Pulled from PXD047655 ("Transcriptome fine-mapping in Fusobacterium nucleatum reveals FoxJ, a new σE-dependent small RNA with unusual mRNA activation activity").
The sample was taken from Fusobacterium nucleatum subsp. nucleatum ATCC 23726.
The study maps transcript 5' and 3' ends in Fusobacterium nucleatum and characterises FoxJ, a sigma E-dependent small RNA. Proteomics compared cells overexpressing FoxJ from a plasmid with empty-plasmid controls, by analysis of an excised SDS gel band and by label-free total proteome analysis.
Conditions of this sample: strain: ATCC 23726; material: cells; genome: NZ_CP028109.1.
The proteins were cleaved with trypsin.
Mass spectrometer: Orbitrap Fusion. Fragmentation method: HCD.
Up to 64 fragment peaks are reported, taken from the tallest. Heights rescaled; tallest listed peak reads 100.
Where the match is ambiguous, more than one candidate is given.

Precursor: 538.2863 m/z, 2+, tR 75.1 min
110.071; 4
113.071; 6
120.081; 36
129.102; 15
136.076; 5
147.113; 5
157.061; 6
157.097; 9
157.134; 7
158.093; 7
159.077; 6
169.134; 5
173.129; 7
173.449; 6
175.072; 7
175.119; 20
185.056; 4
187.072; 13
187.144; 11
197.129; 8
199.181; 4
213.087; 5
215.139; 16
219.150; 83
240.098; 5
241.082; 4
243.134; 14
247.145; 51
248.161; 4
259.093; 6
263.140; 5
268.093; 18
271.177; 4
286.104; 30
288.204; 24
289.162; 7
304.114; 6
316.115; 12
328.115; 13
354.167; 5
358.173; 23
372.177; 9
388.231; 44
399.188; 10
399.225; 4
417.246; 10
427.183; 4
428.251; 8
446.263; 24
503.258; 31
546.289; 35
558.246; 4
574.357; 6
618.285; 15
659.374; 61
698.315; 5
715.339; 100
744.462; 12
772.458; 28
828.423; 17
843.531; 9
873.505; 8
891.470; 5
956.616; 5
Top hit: DSTLIEEIR
How sure: 0.99
Close rivals: none found
Elemental formula: C45H78N12O18
Calculated mass: 1074.5557 Da
Bonds covered: 7 of 8
Protein: Methionyl-tRNA formyltransferase (fmt, D5RBE3)
Location: 73-81
Organism: Fusobacterium nucleatum
Order taken from the database: D1-S2
Matched peaks:
158.093,y1-NH3
175.072,a2
175.119,y1
185.056,b2-H2O
271.177,y2-NH3
286.104,b3-H2O
288.204,y2
304.114,b3
354.167,internal-IEE-H2O
372.177,internal-IEE
399.188,b4-H2O
417.246,y3
428.251,y7-H2O 2+
546.289,y4
659.374,y5
772.458,y6
873.505,y7
Probably mixed in: FVIPDDVGGR (2+, m/z 537.78): b2 247.145, y3 289.162, y4 388.231, y5 503.258, y6 618.285, y7 715.339, y8 828.423